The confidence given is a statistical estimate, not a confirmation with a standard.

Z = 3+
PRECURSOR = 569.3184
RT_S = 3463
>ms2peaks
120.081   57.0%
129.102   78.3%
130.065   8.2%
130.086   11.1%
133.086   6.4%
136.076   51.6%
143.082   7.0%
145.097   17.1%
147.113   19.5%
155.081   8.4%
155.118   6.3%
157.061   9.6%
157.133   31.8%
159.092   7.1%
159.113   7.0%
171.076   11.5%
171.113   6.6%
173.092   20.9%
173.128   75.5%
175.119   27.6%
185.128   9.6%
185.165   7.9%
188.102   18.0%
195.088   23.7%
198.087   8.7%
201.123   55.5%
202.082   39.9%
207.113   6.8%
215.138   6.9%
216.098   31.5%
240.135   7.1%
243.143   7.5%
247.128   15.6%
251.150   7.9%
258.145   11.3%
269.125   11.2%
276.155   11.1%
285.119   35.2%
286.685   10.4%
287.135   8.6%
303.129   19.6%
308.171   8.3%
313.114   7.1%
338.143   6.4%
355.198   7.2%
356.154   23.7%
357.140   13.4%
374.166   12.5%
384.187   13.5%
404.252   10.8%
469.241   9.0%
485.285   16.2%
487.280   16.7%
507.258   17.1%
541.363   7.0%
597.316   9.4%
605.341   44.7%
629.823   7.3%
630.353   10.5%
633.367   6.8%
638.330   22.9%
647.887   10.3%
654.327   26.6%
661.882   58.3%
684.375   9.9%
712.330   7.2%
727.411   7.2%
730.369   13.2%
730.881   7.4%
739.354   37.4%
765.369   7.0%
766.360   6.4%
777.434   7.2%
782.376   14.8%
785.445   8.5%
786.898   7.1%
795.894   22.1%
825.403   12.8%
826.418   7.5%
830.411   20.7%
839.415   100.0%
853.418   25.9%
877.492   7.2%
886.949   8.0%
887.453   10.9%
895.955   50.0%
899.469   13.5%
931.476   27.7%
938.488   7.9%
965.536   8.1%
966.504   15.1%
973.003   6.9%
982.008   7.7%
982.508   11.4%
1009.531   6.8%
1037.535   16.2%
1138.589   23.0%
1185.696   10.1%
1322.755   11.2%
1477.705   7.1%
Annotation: -
Likeliest peptide: unknown

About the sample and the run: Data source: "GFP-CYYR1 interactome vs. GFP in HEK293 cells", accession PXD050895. The sample is from Homo sapiens. Experimental condition: strain: HEK293; material: cell lysate; extract: GFP-Trap affinity pull-down. Proteins were cut into peptides with trypsin. Fragmentation by HCD; spectra measured on Q Exactive HF-X.